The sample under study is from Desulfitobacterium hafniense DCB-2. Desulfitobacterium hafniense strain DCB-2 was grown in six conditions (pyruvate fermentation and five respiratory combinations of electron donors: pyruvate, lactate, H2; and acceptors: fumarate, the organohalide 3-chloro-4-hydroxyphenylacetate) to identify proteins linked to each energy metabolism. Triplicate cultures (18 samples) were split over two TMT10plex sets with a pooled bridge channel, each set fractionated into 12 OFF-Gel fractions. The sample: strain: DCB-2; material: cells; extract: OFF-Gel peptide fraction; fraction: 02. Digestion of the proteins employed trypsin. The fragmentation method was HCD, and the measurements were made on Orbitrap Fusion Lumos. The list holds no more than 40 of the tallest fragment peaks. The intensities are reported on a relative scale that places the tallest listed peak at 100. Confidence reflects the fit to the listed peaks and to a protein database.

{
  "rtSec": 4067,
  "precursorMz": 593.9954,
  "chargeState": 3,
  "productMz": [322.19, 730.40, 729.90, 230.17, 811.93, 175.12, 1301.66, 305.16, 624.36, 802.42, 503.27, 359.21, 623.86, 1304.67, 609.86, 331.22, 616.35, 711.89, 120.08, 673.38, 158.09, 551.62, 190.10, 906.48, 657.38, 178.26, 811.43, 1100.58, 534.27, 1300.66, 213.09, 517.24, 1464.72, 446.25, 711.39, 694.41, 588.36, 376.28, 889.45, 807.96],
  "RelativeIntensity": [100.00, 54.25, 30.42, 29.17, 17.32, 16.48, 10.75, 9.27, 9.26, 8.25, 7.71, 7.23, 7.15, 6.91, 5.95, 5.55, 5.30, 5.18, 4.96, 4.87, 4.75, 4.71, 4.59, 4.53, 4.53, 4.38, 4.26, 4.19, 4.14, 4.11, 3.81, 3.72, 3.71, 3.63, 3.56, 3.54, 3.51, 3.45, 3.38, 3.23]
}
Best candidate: (+229.16)-ESGLGESK(+229.16)PDFR
Confidence: near certain
PTMs: a TMT 6/10/11-plex tag on the N-terminus and a TMT 6/10/11-plex tag on K8
Mass error: +4.2 ppm
Explained intensity: 67%
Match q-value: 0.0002
Protein's organism: Desulfitobacterium hafniense
Observed mass: 1778.964 Da
Residues whose order the peaks leave open: P9-D10
Peak annotations: Imm-F = 120.08; y1-17 = 158.09; y1 = 175.12; int(PD) = 213.09; intact tag = 230.17; y2-17 = 305.16; y2 = 322.19; a1 = 331.22; b1 = 359.21; b2 = 446.25; b3 = 503.27; y4-17 = 517.24; y4 = 534.27; a4 = 588.36; b4 = 616.35; b8^2 = 623.86; b8^2 iso1 = 624.36; int(SK(+229.16)PD) = 657.38; b5 = 673.38; y11^2 = 711.39; y11^2 iso1 = 711.89; b10^2 = 729.90; b6 = 802.42; b7 = 889.45